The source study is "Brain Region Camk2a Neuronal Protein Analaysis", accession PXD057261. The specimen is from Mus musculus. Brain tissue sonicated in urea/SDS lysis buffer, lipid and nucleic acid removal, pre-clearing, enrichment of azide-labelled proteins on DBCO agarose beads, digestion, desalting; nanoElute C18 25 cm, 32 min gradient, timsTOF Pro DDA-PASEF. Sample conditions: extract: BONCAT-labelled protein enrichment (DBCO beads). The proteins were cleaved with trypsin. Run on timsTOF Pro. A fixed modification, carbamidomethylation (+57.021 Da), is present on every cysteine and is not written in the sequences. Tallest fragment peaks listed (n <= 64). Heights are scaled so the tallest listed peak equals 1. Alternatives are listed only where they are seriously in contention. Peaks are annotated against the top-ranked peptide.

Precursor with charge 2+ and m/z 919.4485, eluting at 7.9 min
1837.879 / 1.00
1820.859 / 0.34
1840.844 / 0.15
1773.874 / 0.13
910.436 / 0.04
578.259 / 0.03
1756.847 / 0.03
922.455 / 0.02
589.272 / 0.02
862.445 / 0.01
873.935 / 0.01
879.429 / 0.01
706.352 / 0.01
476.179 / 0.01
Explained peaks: 578.259 = y(5) | 706.352 = y(6) | 862.445 = y(8) | 476.179 = b(4) | 589.272 = b(5) | 910.436 = precursor-H2O++ | 1837.879 = precursor
Candidate peptides:
* QM[Oxidation]AEIQSTAGVKPSCSK | highly likely
Modifications: oxidation on M2 | Elemental formula: C74H128N22O28S2 | Theoretical neutral mass: 1836.8710 Da | Source protein: Neurexin-1 (Nrxn1, Q9CS84) | Species: Mus musculus